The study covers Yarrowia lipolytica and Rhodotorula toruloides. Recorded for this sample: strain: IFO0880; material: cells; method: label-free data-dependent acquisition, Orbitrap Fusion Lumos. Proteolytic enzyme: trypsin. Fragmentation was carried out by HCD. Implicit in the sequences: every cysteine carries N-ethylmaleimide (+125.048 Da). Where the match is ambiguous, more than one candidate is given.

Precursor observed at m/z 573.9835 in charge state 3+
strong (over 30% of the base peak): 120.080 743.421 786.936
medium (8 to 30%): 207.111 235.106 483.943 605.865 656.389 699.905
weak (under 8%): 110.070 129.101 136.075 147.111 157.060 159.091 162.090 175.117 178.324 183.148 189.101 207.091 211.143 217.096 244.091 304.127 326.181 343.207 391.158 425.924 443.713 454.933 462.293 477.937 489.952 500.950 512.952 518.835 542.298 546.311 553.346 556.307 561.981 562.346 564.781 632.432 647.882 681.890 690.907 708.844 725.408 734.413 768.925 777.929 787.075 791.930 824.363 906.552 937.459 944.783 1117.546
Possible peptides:
* FSSSTSSITLRPIPAR: 99%
Mods: none | Formula: C75H126N22O24 | Monoisotopic mass: 1718.9315 Da | Share of listed intensity explained: 81% | Cleavages seen: 11 of 15 | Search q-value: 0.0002 | Precursor neutral mass: 1718.929 Da | Residues whose order the peaks leave open: T9-R11, P12-I13, P14-A15
Ion assignments: y14++ = 743.421, y15++ = 786.936, imm F = 120.080, y13++ = 699.905, y11++ = 605.865, y12++ = 656.389, a2 = 207.111, b2 = 235.106, y10++ = 562.346, y14-H2O++ = 734.413, b2-H2O = 217.096, y15-H2O++ = 777.929, b3-H2O = 304.127, y1 = 175.117, y5 = 553.346, y9++ = 518.835, y8-NH3 = 906.552, y8++ = 462.293, b4-H2O = 391.158, y13-H2O++ = 690.907, y12-NH3++ = 647.882, y3-NH3 = 326.181, int(PI) = 211.143, int(PI-CO) = 183.148, y3 = 343.207